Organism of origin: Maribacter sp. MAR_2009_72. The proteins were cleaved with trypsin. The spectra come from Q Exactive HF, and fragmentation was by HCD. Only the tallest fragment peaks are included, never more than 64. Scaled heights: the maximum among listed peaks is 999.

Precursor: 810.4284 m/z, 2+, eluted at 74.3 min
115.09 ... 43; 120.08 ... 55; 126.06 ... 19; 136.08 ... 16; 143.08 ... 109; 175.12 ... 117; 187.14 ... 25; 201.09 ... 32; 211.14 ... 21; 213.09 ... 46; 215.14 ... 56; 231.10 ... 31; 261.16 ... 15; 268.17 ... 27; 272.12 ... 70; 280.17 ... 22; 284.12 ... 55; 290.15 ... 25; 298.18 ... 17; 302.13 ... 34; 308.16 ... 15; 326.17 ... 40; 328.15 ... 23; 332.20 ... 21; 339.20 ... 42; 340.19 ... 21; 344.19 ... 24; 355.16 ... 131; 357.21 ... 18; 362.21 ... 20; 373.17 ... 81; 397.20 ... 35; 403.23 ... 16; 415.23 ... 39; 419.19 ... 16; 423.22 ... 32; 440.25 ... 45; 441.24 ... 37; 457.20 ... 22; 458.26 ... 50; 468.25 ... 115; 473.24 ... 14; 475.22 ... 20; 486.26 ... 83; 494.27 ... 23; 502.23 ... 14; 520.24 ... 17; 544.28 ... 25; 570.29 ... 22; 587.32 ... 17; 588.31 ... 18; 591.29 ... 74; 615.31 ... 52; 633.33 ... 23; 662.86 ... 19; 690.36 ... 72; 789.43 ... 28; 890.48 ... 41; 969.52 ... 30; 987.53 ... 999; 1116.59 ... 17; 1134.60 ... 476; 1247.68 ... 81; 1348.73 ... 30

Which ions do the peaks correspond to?
* 115.09 = a2
* 120.08 = imm. F
* 143.08 = b2
* 175.12 = y1
* 187.14 = TL-CO internal
* 201.09 = AE internal
* 213.09 = ET-H2O internal
* 215.14 = TL internal
* 231.10 = ET internal
* 261.16 = LF internal
* 272.12 = b3
* 280.17 = PTV-H2O internal
* 284.12 = AET-H2O internal
* 290.15 = y2
* 298.18 = PTV internal
* 302.13 = AET internal
* 355.16 = b4-H2O
* 357.21 = TVVG internal
* 362.21 = TLF internal
* 373.17 = b4
* 403.23 = y3
* 458.26 = a5
* 468.25 = b5-H2O
* 486.26 = b5
* 494.27 = y9 2+
* 591.29 = y5
* 615.31 = b6-H2O
* 633.33 = b6
* 690.36 = y6
* 789.43 = y7
* 890.48 = y8
* 969.52 = y9-H2O
* 987.53 = y9
* 1116.59 = y10-H2O
* 1134.60 = y10
* 1247.68 = y11
* 1348.73 = y12

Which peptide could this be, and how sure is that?
1. AAETLFPTVVGMIDR (confidence 0.99)

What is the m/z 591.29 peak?
The peak at m/z 591.29 belongs to y5, i.e. the last 5 residues (GMIDR), charge 1+.

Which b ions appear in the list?
b2, b3, b4, b5 and b6.